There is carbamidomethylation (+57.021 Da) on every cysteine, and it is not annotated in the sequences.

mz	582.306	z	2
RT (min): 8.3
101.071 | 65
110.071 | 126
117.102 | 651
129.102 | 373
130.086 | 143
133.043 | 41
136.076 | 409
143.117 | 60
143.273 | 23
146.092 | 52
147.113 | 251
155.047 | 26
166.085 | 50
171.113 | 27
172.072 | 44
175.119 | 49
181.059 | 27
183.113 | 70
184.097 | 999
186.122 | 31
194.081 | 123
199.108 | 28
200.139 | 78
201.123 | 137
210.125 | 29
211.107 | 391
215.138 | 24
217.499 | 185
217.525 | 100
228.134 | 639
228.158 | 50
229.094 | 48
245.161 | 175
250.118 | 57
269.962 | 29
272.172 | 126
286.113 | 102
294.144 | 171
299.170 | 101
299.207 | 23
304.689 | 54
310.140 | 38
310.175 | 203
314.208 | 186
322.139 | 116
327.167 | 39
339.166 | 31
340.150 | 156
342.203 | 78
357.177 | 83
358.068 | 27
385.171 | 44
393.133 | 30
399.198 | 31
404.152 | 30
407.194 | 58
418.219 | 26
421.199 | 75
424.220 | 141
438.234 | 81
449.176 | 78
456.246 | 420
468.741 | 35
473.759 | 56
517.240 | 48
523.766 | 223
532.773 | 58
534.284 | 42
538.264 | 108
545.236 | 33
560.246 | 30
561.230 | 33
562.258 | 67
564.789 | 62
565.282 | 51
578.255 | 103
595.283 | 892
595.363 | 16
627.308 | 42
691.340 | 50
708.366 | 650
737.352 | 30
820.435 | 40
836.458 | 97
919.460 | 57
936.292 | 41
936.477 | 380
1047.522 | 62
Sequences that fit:
#1 VQK(+100.02)IGNNYK, 99%
Mods: succinylation on K3
Calculated mass: 1162.5982 Da
Share of listed intensity explained: 55%
Backbone bonds with an ion: 8 of 8
From protein: Synapsin-2 (Syn2, Q64332)
Protein positions: 317-325
Measured neutral mass: 1162.597 Da
Identified fragments: 147.113 y1 +K; 310.175 y2 +Y; 424.220 y3 +N; 538.264 y4 +N; 595.283 y5 +G; 708.366 y6 +I; 936.477 y7 +K(+100.02); 468.741 y7^2+; 532.773 y8^2+ +Q; 228.134 b2 +VQ; 456.246 b3 +K(+100.02); 129.102 y1-18; 130.086 y1-17; 407.194 y3-17; 578.255 y5-17; 691.340 y6-17; 919.460 y7-17; 210.125 b2-18; 211.107 b2-17; 438.234 b3-18; 200.139 a2; 143.117 int. IG-28; 171.113 int. IG; 172.072 int. GN; 229.094 int. NN; 286.113 int. GNN; 314.208 int. K(+100.02)I-28; 342.203 int. K(+100.02)I; 357.177 int. QK(+100.02); 399.198 int. IGNN; 449.176 int. GNNY; 101.071 immonium Q; 136.076 immonium Y

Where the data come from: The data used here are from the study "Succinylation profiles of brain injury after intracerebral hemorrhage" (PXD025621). The sample analysed here came from Mus musculus. The study asks how lysine succinylation of brain proteins changes after intracerebral hemorrhage in mice. Hemorrhage was induced by collagenase injection into the left striatum, with saline-injected sham controls. Brain tissue was taken 3 days later for label-free quantitative succinylproteomics, with three biological replicates per group. Conditions of this sample: strain: C57BL/6; material: brain tissue; treatment: sham (saline injection); time: 3 days after surgery; extract: succinyllysine-enriched peptides. enzyme=trypsin. MS/MS on Q Exactive HF, fragmentation by HCD.